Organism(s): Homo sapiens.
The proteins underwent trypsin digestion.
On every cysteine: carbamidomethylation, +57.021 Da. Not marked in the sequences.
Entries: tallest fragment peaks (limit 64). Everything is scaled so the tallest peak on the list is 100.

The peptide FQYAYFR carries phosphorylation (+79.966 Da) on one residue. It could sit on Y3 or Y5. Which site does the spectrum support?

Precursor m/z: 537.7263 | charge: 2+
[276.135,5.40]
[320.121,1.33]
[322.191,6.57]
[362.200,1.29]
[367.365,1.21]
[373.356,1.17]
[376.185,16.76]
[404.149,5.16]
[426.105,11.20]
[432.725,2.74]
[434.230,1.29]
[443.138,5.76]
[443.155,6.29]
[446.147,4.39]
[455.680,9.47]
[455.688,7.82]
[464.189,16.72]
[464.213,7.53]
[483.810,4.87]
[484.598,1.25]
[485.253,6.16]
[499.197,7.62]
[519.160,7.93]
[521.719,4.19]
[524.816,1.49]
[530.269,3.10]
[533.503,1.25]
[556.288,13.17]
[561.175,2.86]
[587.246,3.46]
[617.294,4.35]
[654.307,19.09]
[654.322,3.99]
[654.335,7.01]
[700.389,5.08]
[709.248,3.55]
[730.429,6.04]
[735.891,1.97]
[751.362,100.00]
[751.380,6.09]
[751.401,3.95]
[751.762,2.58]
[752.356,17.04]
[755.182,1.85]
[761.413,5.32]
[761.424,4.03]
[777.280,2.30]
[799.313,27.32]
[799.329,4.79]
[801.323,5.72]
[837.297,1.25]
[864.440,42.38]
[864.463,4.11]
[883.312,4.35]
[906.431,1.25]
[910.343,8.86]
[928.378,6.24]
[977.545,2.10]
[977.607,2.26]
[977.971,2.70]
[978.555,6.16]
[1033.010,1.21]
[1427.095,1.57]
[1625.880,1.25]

The modification is located at Y3, i.e. FQY[Phospho]AYFR. The fragment evidence, y3 at 485.253, b3 at 519.160 and y4 at 556.288, agrees with Y3 but not with Y5.

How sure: 99%
Peaks accounted for: y5 at 799.313, y6++ at 464.189, y4 at 556.288, y6-NH3++ at 455.680, y6-NH3 at 910.343, b3 at 519.160, y2 at 322.191, y3 at 485.253, b2 at 276.135, b6-NH3 at 883.312